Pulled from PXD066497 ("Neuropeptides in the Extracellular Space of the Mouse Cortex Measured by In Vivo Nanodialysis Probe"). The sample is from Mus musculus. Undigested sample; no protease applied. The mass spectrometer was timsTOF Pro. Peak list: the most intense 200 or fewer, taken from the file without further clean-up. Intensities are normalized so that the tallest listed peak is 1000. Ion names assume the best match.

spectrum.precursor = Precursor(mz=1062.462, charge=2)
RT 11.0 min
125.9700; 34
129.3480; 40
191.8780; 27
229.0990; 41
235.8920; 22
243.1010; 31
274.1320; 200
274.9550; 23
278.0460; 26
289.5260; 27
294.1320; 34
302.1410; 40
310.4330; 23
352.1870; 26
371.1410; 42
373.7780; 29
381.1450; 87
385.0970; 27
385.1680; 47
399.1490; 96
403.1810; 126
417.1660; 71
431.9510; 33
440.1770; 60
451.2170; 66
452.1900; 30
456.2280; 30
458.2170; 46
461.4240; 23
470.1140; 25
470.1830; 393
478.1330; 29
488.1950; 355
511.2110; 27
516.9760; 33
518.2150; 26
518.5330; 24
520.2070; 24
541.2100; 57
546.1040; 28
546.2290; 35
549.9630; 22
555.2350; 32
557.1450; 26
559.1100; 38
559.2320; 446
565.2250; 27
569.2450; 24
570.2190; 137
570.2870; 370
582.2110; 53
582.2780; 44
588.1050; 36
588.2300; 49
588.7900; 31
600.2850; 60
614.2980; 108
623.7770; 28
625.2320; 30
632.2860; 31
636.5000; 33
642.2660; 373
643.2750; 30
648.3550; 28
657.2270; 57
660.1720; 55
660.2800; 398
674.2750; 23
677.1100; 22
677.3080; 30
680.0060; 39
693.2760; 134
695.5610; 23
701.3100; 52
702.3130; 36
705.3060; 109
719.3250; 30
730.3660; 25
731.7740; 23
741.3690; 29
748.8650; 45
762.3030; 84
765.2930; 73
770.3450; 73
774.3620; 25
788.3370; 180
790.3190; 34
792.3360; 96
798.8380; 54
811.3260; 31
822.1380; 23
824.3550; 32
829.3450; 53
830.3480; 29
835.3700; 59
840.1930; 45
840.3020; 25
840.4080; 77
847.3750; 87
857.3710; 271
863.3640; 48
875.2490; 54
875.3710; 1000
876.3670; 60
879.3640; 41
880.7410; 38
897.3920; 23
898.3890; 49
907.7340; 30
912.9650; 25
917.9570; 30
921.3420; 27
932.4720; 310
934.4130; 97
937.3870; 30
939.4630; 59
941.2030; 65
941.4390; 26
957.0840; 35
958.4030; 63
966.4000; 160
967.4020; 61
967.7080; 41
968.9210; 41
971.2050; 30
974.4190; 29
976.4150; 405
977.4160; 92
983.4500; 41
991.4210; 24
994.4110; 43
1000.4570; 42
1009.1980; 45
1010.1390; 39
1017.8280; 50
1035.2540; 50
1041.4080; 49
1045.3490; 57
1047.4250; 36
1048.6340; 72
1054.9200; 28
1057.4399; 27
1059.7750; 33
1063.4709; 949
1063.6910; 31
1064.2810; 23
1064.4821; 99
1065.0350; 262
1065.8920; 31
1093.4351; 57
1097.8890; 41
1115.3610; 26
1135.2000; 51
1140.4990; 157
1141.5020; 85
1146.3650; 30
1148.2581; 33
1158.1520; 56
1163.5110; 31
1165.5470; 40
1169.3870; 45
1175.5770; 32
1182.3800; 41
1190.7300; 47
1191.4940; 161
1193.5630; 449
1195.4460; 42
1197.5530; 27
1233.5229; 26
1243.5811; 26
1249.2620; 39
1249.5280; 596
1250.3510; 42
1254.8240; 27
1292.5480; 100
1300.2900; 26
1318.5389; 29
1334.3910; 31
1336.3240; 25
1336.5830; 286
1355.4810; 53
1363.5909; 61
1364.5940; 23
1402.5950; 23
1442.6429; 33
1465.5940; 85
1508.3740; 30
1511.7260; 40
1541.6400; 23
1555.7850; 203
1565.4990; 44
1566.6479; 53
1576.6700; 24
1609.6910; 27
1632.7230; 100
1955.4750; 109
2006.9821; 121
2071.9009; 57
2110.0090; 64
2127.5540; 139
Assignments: 403.1810 y4, 705.3060 y8, 792.3360 y9 +S, 879.3640 y10 +S, 966.4000 y11 +S, 1336.5830 y15, 243.1010 b2 +(ac)-AE, 417.1660 b4 +SS, 488.1950 b5 +A, 559.2320 b6 +A, 660.2800 b7 +T, 788.3370 b8 +Q, 875.3710 b9 +S, 385.1680 y4-H2O, 399.1490 b4-H2O, 470.1830 b5-H2O, 642.2660 b7-H2O, 857.3710 b9-H2O, 1140.4990 b12-H2O, 1402.5950 b15-NH3, 1576.6700 b17-NH3, 632.2860 a7, 847.3750 a9, 643.2750 b7-H2O isotope, 876.3670 b9 isotope, 967.4020 y11 isotope, 1141.5020 b12-H2O isotope
Sequence: (ac)-AESSAATQSPSVSSSSSGAEPSA - 0.99
Modifications: acetylation on the N-terminus | Calculated monoisotopic mass: 2122.9138 Da | Matched intensity: 31% | Backbone bonds with an ion: 12 of 22 | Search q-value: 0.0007 | Species: Mus musculus | Measured neutral mass: 2122.909 Da | Residues whose order the peaks leave open: A1-E2, P10-V12, S16-A19, E20-A23